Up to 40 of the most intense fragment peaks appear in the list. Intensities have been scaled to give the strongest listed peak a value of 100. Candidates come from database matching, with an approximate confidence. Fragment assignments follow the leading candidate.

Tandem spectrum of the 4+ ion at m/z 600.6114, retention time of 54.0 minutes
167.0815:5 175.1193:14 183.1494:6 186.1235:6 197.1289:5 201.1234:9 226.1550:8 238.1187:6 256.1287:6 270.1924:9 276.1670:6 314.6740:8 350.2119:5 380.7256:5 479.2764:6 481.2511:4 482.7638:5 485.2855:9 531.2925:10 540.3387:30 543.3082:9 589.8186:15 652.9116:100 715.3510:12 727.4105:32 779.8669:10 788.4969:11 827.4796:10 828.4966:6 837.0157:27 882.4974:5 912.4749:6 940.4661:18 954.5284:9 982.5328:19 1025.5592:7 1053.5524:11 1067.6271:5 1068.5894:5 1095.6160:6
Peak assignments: 175.1193 is y1 +R, 540.3387 is y10++, 652.9116 is y12++ +PK, 788.4969 is y15++ +SAI, 837.0157 is y16++ +P, 531.2925 is b5, 314.6740 is b6++ +P, 727.4105 is b7 +V, 982.5328 is b10 +PSA, 1095.6160 is b11 +I, 828.4966 is y16-NH3++, 482.7638 is b10-H2O++, 1067.6271 is a11, 197.1289 is int(PV), 226.1550 is int(PK), 238.1187 is int(PSA-H2O), 256.1287 is int(PSA), 270.1924 is int(RL)
Proposed sequence: SSSRLPVPSAIPKPATRVPLIGR
Chance of being right: 90%
Competing matches: nothing close
Formula: C107H187N33O29
Calculated mass: 2398.4172 Da
Share of listed intensity explained: 63%
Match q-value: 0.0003
Species: Mus musculus
Neutral mass: 2398.416 Da

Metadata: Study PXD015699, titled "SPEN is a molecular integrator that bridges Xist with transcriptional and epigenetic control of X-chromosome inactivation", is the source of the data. Sample from Mus musculus. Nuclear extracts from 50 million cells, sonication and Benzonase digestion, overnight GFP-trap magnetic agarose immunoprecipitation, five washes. Sample conditions: material: nuclear extract; extract: GFP-trap immunoprecipitate. Digestion of the proteins employed trypsin. The measurements used Q Exactive HF-X as the mass spectrometer and HCD for fragmentation.